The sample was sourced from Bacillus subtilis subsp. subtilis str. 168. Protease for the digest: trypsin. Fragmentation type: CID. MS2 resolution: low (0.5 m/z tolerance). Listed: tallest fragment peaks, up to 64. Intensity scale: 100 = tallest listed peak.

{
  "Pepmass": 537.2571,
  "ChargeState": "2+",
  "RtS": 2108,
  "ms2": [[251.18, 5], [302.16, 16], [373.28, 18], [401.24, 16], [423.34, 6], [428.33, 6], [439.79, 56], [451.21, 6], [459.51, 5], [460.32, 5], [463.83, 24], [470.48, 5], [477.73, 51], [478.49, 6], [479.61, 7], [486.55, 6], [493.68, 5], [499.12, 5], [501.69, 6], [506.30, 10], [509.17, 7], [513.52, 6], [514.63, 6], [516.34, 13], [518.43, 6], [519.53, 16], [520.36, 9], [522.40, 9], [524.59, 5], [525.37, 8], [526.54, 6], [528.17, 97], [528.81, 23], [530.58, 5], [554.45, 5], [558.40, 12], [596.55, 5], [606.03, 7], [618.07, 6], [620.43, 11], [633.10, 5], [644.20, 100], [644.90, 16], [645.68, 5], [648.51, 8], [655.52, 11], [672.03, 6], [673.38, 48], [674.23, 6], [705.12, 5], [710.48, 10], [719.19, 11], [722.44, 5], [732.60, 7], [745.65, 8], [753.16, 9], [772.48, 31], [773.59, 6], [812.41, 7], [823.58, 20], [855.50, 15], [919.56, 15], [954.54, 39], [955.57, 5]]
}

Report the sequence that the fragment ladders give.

A neutral mass of 1072.500 Da follows from the precursor at m/z 537.2571 with charge 2+.

y ladder from the C-terminus, baseline water + proton = 19.018:
y2 251.18: +232.16 = possibly M + T
y? 558.40: +307.22 = possibly C(+57.02) + F, or C(+57.02) + M(+15.99)
y? 673.38: +114.98 = D
y? 772.48: +99.10 = V
y? 919.56: +147.08 = F
Going from the last y ion to the whole peptide (MH+): 153.95 = possibly G + P

b series, read from the N-terminus, beginning at a proton (1.007):
b? 302.16: +301.15 = possibly D + W
b? 401.24: +99.08 = V
b? 516.34: +115.10 = D
b? 710.48: +194.14 = possibly G + H, or P + P
b? 823.58: +113.10 = L/I
b? 954.54: +130.96 = M
Spacing between the final b ion and MH+ minus water: 100.96 = T

What the steps support is <153.95>FVD<194.14>LMT; they leave the rest open. L stands for leucine or isoleucine, which have the same mass.

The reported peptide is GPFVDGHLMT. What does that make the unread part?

The gap of 153.95 is GP, calculated 154.074.
The gap of 194.14 is GH, calculated 194.080.
Calculated mass 1072.501 Da; observed 1072.500 Da.

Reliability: 0.99
Annotated peaks:
  528.17 p-H2O++
  477.73 b9++
  673.38 y6
  954.54 b9
  772.48 y7
  823.58 b8
  373.28 a4
  302.16 b3
  401.24 b4
  919.56 y8
  516.34 b5
  558.40 y5
  710.48 b7
  674.23 y6 isotope
  773.59 y7 isotope
  955.57 b9 isotope
  460.32 y8++
  251.18 y2